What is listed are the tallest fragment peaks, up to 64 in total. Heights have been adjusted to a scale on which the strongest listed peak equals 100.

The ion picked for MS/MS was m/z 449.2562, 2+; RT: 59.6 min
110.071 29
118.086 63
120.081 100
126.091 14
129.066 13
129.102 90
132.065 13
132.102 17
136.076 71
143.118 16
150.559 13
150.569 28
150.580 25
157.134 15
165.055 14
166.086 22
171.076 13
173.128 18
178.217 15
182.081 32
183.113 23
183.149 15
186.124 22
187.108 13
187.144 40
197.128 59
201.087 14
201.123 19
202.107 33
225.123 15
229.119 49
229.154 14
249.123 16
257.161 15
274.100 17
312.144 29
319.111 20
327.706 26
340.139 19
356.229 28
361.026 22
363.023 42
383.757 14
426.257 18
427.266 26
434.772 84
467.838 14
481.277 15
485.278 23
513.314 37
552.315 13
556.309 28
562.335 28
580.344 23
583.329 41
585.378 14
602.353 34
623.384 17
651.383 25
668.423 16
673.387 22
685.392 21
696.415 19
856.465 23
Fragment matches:
- 118.086: y1
- 602.353: y6
- 673.387: y7
- 225.123: b2
- 481.277: b5
- 580.344: b6
- 651.383: b7
- 229.119: y2-H2O
- 562.335: b6-H2O
- 197.128: a2
- 623.384: a7
Peptide matches:
  (-17.03)-QLAGKVAEV (prob. 0.99)
Modifications: cyclisation to pyroglutamate on the N-terminus
Calculated monoisotopic mass: 896.4967 Da
Precursor error: +1.2 ppm
Matched intensity: 20%
Bond coverage: 6 of 8

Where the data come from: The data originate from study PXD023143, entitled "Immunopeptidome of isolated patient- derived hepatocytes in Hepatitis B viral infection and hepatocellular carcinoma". The analysed material came from Homo sapiens. Experimental condition: extract: HLA-I bound peptides (immunoprecipitation). Keep in mind that nobody digested this sample with a protease before measuring it. Run on Orbitrap Fusion Lumos, fragmented with HCD.